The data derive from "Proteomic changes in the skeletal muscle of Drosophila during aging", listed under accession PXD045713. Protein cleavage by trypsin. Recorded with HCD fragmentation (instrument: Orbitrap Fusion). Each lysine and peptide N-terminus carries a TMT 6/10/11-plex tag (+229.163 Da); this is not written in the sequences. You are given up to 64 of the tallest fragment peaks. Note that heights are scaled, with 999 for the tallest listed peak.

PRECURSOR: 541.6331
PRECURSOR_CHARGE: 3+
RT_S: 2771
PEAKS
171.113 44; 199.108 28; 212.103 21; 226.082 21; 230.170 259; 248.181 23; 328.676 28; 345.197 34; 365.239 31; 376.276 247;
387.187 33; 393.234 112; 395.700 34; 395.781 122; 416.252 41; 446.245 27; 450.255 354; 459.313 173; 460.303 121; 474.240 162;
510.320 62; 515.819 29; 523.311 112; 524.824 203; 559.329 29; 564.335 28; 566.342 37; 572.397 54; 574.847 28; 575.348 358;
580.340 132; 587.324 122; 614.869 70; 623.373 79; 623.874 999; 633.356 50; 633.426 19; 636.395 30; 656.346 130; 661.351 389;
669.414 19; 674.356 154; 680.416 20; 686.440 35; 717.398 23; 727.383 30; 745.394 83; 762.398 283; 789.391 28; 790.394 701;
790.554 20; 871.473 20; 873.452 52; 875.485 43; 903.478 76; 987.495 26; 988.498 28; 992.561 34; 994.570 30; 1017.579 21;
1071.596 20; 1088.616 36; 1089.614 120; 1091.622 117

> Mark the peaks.
y1 376.28, y2 523.31, y3 636.40, b1 345.20, b2 474.24, b3 587.32, b4 674.36, b5 745.39, b6 873.45, b7 987.50, y2-CH4SO 459.31, y3-CH4SO 572.40, y4-CH4SO 686.44, b4-H2O 656.35, b5-H2O 727.38, a2 446.25, a3 559.33, a5 717.40, cleaved tag 230.17, b7 M+1 988.50

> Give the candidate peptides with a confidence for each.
{"DEISAQNLM[Oxidation]K": "high, 99%"}

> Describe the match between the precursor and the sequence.
The error is +1.5 ppm, given a calculated m/z of 541.6323.

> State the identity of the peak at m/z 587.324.
m/z 587.324 is labelled b3, which refers to the first 3 residues (DEI), charge 1+.

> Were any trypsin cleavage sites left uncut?
No missed cleavages.

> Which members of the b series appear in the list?
b1, b2, b3, b4, b5, b6 and b7.